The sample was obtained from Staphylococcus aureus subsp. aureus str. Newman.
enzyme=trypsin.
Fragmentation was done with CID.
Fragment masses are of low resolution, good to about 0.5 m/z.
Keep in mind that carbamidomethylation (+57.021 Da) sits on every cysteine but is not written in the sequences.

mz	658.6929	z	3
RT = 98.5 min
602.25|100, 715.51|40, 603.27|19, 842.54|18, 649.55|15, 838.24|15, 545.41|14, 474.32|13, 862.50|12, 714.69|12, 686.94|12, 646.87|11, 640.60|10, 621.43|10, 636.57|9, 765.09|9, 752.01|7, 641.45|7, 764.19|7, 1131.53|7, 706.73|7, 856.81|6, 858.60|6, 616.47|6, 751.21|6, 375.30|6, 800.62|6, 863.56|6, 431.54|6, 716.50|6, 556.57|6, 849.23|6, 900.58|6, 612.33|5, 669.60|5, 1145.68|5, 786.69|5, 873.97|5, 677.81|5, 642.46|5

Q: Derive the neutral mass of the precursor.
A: 1973.057 Da, which is the difference m/z − 1.00728 multiplied by 3.

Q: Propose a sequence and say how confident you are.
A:
  VKPVDTTGAGDAFIGAVISR, probability 0.99

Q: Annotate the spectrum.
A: y6 602.25 | y7 715.51 | y6 M+1 603.27 | y5 545.41 | y4 474.32 | y8 862.50 | b14^2 686.94 | b13-H2O^2 621.43 | b16^2 751.21 | y3 375.30 | b17^2 800.62 | y8 M+1 863.56 | y7 M+1 716.50 | b19^2 900.58 | y18^2 873.97